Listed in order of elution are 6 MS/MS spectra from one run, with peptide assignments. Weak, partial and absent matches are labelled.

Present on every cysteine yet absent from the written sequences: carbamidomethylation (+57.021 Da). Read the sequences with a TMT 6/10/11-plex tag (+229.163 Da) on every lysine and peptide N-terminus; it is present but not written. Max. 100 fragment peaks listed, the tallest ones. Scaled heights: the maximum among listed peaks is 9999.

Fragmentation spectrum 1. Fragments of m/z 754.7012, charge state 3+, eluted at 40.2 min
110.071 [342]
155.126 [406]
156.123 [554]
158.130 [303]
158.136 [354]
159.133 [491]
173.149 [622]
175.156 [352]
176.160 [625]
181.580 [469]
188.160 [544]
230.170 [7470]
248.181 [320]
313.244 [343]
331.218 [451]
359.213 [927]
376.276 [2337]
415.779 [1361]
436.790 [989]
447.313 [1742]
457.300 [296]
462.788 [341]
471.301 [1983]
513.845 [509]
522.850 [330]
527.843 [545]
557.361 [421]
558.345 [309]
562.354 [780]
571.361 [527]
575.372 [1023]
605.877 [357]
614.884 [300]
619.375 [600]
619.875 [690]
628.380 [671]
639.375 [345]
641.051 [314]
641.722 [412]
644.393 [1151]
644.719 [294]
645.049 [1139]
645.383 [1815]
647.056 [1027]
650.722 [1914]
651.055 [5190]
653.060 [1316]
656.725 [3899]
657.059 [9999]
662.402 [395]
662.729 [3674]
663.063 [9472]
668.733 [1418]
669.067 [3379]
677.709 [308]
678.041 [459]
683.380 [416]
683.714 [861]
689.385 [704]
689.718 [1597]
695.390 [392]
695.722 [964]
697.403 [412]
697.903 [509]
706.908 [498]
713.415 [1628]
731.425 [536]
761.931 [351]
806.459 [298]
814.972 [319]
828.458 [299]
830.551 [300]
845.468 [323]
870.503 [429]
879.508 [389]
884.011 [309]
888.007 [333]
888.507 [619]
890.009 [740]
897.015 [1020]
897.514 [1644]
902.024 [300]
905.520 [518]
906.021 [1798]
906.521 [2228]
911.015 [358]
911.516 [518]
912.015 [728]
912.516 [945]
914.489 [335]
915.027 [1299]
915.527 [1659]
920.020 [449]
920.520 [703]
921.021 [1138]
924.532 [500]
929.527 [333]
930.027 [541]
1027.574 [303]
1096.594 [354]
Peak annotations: 376.276 is y1; 447.313 is y2; 575.372 is y3; 662.402 is y4; 359.213 is b1; 436.790 is b3^2; 557.361 is y3-H2O; 558.345 is y3-NH3; 644.393 is y4-H2O; 645.383 is y4-NH3; 731.425 is y5-H3PO4; 845.468 is y6-H3PO4; 471.301 is b4-H3PO4^2; 527.843 is b5-H3PO4^2; 331.218 is a1; 230.170 is cleaved tag
Best match: EKRS(ph)LS(ph)NS(ph)SQAK (0.35); alternatively EKRS(ph)LSNS(ph)S(ph)QAK (0.25); alternatively EKRS(ph)LS(ph)NSS(ph)QAK (0.25)
Protein: RNA-binding protein, putative (PF3D7_1326300, A0A5K1K940)

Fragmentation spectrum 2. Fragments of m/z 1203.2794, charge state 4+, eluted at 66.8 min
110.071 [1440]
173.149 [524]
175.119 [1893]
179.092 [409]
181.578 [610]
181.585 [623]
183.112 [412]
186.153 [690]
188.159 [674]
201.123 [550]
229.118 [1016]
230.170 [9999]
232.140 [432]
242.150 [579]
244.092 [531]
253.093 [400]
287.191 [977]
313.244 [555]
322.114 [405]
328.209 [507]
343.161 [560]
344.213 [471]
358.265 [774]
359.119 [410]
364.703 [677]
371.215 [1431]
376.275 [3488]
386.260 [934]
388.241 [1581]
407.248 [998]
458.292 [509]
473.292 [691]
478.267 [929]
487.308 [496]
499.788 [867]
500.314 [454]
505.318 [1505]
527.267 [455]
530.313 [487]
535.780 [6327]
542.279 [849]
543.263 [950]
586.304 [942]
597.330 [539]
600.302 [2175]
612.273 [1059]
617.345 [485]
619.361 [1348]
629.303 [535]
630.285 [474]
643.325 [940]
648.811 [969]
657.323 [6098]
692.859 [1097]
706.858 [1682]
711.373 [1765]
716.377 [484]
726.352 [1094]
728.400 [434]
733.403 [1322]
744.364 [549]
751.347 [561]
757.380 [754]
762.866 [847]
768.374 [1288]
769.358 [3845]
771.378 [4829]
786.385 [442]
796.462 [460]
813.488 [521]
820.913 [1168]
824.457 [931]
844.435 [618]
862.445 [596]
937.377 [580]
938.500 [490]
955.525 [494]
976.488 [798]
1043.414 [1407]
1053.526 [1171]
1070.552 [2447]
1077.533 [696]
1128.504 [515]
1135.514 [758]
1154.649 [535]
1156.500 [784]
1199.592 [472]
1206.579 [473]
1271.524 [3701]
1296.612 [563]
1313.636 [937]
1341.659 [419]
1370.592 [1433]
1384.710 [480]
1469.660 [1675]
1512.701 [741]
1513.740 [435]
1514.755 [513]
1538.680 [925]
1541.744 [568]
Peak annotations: 376.275 is y1; 505.318 is y2; 619.361 is y3; 733.403 is y4; 862.445 is y5; 976.488 is y6; 1077.533 is y7; 1206.579 is y8; 344.213 is b1; 500.314 is b2; 728.400 is b4; 364.703 is b4^2; 955.525 is b6; 478.267 is b6^2; 1070.552 is b7; 535.780 is b7^2; 1199.592 is b8; 600.302 is b8^2; 1313.636 is b9; 657.323 is b9^2; 706.858 is b10^2; 1541.744 is b11; 771.378 is b11^2; 820.913 is b12^2; 358.265 is y1-H2O; 487.308 is y2-H2O; 716.377 is y4-NH3; 844.435 is y5-H2O; 242.150 is b2-NH3^2; 597.330 is b3-NH3; 711.373 is b4-NH3; 824.457 is b5-NH3; 938.500 is b6-NH3; 1053.526 is b7-NH3; 527.267 is b7-NH3^2; 1296.612 is b9-NH3; 648.811 is b9-NH3^2; 762.866 is b11-NH3^2; 201.123 is int(VE-CO); 229.118 is int(VE); 244.092 is int(EN); 253.093 is int(HD); 343.161 is int(IND); 359.119 is int(NDE); 110.071 is imm. H; 230.170 is cleaved tag
Best match: NRNNINDENVEVIQVEETRS(ph)DYNES(ph)HDETNENNEK isolated at M+1 (0.25); alternatively NRNNINDENVEVIQVEET(ph)RS(ph)DYNESHDETNENNEK isolated at M+1 (0.20); alternatively NRNNINDENVEVIQVEETRS(ph)DY(ph)NESHDETNENNEK isolated at M+1 (0.15); alternatively NRNNINDENVEVIQVEETRSDY(ph)NES(ph)HDETNENNEK isolated at M+1 (0.10)

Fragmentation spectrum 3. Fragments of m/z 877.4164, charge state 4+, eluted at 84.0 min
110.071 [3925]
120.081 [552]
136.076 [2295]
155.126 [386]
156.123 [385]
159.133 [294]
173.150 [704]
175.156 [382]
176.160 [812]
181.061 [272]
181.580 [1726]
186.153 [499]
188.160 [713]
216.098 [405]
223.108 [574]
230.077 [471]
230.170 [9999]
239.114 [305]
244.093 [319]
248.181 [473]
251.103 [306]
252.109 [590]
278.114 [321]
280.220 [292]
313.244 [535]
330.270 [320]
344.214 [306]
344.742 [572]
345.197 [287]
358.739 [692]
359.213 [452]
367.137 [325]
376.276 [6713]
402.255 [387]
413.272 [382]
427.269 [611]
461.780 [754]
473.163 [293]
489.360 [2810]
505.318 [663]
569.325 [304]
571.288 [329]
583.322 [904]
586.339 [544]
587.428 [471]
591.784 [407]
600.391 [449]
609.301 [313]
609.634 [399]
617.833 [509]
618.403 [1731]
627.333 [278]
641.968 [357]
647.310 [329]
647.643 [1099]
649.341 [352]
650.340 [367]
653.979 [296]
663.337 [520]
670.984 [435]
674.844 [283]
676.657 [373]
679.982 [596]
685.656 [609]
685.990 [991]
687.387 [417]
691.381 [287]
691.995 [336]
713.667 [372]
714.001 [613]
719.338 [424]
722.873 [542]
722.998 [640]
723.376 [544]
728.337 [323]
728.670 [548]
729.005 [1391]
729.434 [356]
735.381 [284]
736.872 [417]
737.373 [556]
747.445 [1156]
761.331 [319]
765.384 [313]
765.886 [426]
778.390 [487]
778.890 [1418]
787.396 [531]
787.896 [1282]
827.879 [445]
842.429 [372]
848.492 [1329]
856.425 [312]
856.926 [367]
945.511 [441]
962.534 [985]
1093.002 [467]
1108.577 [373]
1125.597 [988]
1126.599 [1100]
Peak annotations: 376.276 is y1; 489.360 is y2; 618.403 is y3; 747.445 is y4; 848.492 is y5; 962.534 is y6; 1125.597 is y7; 587.428 is b1; 358.739 is b2^2; 427.269 is b3^2; 600.391 is y3-H2O; 729.434 is y4-H2O; 945.511 is y6-NH3; 1108.577 is y7-NH3; 461.780 is b4-H3PO4^2; 583.322 is b6-H3PO4^2; 663.337 is b7-H3PO4^2; 736.872 is b8-H3PO4^2; 787.396 is b9-H3PO4^2; 367.137 is int(HND); 473.163 is int(NDNE); 110.071 is imm. H; 120.081 is imm. F; 136.076 is imm. Y; 230.170 is cleaved tag; 737.373 is b8-H3PO4^2 isotope; 787.896 is b9-H3PO4^2 isotope; 1126.599 is y7 isotope
Best match: KEHS(ph)NECFTHNDNEVYNTEELK isolated at M+2 (0.99)
Mods: phosphorylation on S4; Theoretical neutral mass: 3503.6273 Da; Protein: GYF domain-containing protein (PF3D7_0604500, C6KSP3)

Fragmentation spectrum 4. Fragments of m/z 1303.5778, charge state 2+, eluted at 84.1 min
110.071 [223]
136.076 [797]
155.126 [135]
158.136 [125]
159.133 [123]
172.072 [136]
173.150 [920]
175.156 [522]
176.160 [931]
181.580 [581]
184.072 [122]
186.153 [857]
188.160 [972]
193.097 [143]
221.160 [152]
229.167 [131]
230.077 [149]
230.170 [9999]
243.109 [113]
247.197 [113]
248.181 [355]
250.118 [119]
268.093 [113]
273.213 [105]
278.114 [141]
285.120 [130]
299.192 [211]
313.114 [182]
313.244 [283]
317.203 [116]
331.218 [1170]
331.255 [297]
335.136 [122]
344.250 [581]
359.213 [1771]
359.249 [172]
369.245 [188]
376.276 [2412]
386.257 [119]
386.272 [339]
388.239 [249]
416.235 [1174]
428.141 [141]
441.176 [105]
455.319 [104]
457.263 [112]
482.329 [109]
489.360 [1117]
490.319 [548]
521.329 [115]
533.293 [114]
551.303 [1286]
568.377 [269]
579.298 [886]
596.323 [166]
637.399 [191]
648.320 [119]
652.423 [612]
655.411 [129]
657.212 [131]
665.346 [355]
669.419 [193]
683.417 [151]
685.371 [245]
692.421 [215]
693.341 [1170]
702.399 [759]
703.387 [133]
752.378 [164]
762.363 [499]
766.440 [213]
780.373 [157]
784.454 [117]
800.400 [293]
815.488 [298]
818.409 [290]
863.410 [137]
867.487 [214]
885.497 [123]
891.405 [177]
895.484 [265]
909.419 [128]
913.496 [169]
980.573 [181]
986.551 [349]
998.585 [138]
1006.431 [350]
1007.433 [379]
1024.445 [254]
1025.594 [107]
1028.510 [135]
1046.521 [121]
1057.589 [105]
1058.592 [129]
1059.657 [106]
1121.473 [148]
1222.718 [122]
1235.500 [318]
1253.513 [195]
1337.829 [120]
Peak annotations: 376.276 is y1; 489.360 is y2; 652.423 is y3; 815.488 is y4; 986.551 is y6; 1057.589 is y7; 359.213 is b1; 416.235 is b2; 579.298 is b3; 693.341 is b4; 780.373 is b5; 909.419 is b6; 1024.445 is b7; 1253.513 is b9; 359.249 is y1-NH3; 762.363 is b5-H2O; 891.405 is b6-H2O; 1006.431 is b7-H2O; 1235.500 is b9-H2O; 331.218 is a1; 388.239 is a2; 551.303 is a3; 665.346 is a4; 752.378 is a5; 243.109 is int(AGN); 335.136 is int(GYN); 441.176 is int(NYY); 136.076 is imm. Y; 230.170 is cleaved tag; 1007.433 is b7-H2O isotope; 1058.592 is y7 isotope
Best match: EGYNSEDNDNT(ph)AGNYYLK isolated at M+1 (0.98)
Mods: phosphorylation on T11; Theoretical neutral mass: 2604.1423 Da; Protein: Polyadenylate-binding protein-interacting protein 1, putative (PF3D7_1107300, Q8IIS9)

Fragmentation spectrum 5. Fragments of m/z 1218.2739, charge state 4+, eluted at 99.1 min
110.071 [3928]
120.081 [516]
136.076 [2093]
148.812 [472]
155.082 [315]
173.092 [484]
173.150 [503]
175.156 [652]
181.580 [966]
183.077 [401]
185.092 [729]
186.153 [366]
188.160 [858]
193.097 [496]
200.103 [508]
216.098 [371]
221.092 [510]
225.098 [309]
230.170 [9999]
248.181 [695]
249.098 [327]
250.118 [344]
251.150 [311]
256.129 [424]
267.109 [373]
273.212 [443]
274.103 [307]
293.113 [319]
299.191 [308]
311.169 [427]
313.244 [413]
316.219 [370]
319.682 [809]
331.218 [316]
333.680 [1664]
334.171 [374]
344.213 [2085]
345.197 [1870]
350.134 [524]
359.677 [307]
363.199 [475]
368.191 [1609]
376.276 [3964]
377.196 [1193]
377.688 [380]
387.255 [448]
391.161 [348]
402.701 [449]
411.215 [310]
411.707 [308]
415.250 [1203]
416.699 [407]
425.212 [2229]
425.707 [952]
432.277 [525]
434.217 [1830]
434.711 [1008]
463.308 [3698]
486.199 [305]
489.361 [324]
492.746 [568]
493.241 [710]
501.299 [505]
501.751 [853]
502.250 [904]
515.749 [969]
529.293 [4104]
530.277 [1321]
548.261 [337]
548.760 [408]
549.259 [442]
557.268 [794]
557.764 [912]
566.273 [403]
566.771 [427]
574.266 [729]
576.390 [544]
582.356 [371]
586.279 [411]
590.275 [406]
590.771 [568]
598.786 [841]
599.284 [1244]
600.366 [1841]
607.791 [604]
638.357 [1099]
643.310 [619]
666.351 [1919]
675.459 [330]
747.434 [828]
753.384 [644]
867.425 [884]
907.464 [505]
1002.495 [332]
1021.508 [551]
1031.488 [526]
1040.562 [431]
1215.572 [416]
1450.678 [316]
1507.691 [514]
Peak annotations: 376.276 is y1; 463.308 is y2; 600.366 is y3; 747.434 is y4; 907.464 is y5; 1021.508 is y6; 344.213 is b1; 415.250 is b2; 529.293 is b3; 666.351 is b4; 333.680 is b4^2; 753.384 is b5; 377.196 is b5^2; 867.425 is b6; 434.217 is b6^2; 515.749 is b7^2; 582.356 is y3-H2O; 502.250 is y6-H2O^2; 566.771 is y7-H2O^2; 368.191 is b5-H2O^2; 425.212 is b6-H2O^2; 425.707 is b6-NH3^2; 557.268 is b8-H3PO4^2; 607.791 is b9-H3PO4^2; 643.310 is b10-H3PO4^2; 316.219 is a1; 387.255 is a2; 501.299 is a3; 638.357 is a4; 155.082 is int(TA-H2O); 173.092 is int(TA); 193.097 is int(GY-CO); 200.103 is int(AQ); 216.098 is int(TN); 221.092 is int(GY); 225.098 is int(HS); 249.098 is int(EH-H2O); 267.109 is int(EH); 293.113 is int(YE); 350.134 is int(GYE); 391.161 is int(FEN); 110.071 is imm. H; 120.081 is imm. F; 136.076 is imm. Y; 230.170 is cleaved tag; 557.764 is b8-H3PO4^2 isotope
Best match: NANHSNYT(ph)TAQATTNGYEAIGENTFEHGTS(ph)FENCFHSK isolated at M+2 (0.10); alternatively NANHSNYT(ph)TAQATTNGYEAIGENTFEHGT(ph)SFENCFHSK isolated at M+2 (0.10); alternatively NANHSNYTT(ph)AQATTNGYEAIGENTFEHGTS(ph)FENCFHSK isolated at M+2 (0.10); alternatively NANHSNYT(ph)TAQAT(ph)TNGYEAIGENTFEHGTSFENCFHSK isolated at M+2 (0.10)

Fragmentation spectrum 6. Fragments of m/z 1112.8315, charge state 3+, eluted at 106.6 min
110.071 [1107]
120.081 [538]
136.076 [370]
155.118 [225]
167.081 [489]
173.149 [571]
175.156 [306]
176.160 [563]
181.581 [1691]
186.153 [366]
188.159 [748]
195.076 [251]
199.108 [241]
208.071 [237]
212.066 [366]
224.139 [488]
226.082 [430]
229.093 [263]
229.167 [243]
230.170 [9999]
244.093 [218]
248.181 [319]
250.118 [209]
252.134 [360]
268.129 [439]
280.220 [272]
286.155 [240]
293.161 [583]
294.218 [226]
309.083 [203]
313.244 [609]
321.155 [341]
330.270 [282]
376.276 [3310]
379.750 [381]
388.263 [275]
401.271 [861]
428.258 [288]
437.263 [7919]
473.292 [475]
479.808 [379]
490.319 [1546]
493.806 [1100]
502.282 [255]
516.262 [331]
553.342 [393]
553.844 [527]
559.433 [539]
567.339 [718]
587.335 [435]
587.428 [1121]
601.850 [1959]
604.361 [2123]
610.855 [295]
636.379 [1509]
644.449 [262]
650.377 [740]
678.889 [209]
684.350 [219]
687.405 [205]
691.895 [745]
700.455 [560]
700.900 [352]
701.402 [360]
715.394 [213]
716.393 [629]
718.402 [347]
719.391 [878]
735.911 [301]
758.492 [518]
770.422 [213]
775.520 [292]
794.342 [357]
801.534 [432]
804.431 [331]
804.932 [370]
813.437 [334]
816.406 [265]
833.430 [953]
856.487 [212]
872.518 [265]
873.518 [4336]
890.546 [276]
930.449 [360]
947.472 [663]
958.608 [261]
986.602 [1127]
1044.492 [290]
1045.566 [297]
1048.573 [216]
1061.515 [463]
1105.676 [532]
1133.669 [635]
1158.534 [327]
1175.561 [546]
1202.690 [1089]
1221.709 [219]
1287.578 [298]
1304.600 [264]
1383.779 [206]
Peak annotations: 376.276 is y1; 490.319 is y2; 604.361 is y3; 719.391 is y4; 833.430 is y5; 947.472 is y6; 1061.515 is y7; 1175.561 is y8; 1304.600 is y9; 587.428 is b1; 294.218 is b1^2; 644.449 is b2; 758.492 is b3; 379.750 is b3^2; 873.518 is b4; 437.263 is b4^2; 986.602 is b5; 493.806 is b5^2; 1133.669 is b6; 567.339 is b6^2; 473.292 is y2-NH3; 587.335 is y3-NH3; 816.406 is y5-NH3; 930.449 is y6-NH3; 1044.492 is y7-NH3; 1158.534 is y8-NH3; 1287.578 is y9-NH3; 856.487 is b4-NH3; 428.258 is b4-H2O^2; 1202.690 is b7-H3PO4; 601.850 is b7-H3PO4^2; 650.377 is b8-H3PO4^2; 700.900 is b9-H3PO4^2; 559.433 is a1; 958.608 is a5; 1105.676 is a6; 199.108 is int(PT); 226.082 is int(EN-H2O); 229.093 is int(NN); 244.093 is int(EN); 120.081 is imm. F; 230.170 is cleaved tag; 701.402 is b9-H3PO4^2 isotope
Best match: KGNDLFS(ph)PTSS(ph)S(ph)IENNNNDNNK (0.30); alternatively KGNDLFS(ph)PTS(ph)S(ph)SIENNNNDNNK (0.30); alternatively KGNDLFS(ph)PTS(ph)SS(ph)IENNNNDNNK (0.25)
Protein: RNA helicase (PF3D7_1459000, Q8IKP1)

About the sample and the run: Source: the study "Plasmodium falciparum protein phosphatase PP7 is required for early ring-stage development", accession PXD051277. Material from Plasmodium falciparum 3D7 was analysed. Sample details: strain: 3D7 DiCre PP7-HA:loxP; material: schizonts (saponin-lysed parasite pellet); medium: RPMI 1640 with Albumax II in human erythrocytes; extract: SMOAC phosphopeptide enrichment, basic reversed-phase fractionation; tmt channels: vehicle (DMSO) vs rapamycin-induced PP7 disruption, 5 each; fraction: fraction 4. Peptides were produced with trypsin as the protease. Setup: Orbitrap Eclipse, HCD.